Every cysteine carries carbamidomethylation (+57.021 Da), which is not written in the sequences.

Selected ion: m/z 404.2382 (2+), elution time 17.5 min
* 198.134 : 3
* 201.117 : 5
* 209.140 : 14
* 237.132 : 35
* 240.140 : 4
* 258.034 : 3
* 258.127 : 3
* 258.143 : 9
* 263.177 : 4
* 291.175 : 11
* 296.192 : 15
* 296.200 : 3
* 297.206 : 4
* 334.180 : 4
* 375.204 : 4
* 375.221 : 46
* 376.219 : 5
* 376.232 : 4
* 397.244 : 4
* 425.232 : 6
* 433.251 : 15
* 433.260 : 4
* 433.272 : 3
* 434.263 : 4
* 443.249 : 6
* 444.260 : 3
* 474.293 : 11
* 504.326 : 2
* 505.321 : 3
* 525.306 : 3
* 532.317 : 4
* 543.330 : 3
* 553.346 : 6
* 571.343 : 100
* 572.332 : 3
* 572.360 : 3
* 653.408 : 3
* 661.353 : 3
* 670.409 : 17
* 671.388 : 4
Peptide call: HVPVVEK
ID confidence: 99%
Alternative assignments: nothing close
Chemical formula: C37H62N10O10 | Calculated mass: 806.4650 Da | Explained intensity: 65% | Backbone bonds with an ion: 6 of 6 | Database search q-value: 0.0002 | Protein: Desulfoferrodoxin ferrous iron-binding domain-containing protein (NEF87_000309, A0ABY6HNF0) | Observed mass: 806.462 Da
Marked peaks: a2 209.140, b2 237.132, y2-H2O 258.143, b3 334.180, y3 375.221, b4 433.260, y4 474.293, a5 504.326, b5 532.317, y5 571.343, b6 661.353, y6 670.409

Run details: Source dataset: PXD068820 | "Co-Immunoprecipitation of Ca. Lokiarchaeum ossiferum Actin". The analysed material came from Candidatus Lokiarchaeum ossiferum. Conditions of this sample: material: formaldehyde-crosslinked cell lysate; treatment: IgG beads (control); extract: immunoprecipitation, on-bead digest. Proteolytic enzyme: trypsin. The instrument used was timsTOF HT.